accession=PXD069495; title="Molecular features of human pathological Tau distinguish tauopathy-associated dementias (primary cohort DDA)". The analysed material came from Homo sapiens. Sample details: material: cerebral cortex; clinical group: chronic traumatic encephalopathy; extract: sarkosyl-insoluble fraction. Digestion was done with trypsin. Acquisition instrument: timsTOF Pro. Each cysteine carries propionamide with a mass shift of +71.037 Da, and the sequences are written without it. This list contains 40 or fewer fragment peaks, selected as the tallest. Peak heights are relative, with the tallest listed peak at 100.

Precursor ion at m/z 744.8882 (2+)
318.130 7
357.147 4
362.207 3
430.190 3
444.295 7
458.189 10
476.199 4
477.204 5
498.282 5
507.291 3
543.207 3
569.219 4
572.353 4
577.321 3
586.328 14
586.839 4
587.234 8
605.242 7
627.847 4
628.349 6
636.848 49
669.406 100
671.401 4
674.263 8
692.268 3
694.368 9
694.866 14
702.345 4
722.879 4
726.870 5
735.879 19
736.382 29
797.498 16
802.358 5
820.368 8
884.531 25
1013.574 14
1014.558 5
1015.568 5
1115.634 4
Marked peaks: 444.295 [y4], 572.353 [y5 +Q], 669.406 [y6 +P], 797.498 [y7 +K], 884.531 [y8 +S], 1013.574 [y9 +E], 507.291 [y9^2+], 586.328 [y11^2+ +GT], 636.848 [y12^2+ +T], 694.368 [y13^2+ +D], 318.130 [b3 +TDT], 476.199 [b5 +GT], 605.242 [b6 +E], 692.268 [b7 +S], 820.368 [b8 +K], 498.282 [y9-18^2+], 577.321 [y11-18^2+], 627.847 [y12-18^2+], 458.189 [b5-18], 587.234 [b6-18], 674.263 [b7-18], 802.358 [b8-18], 735.879 [precursor-18^2+], 736.382 [precursor-17^2+], 694.866 [y13^2+ iso1]
Assignment: TDTGTESKPQGVIR
How sure: 99%
Modifications: none; Backbone bonds with an ion: 9 of 13; Observed mass: 1487.762 Da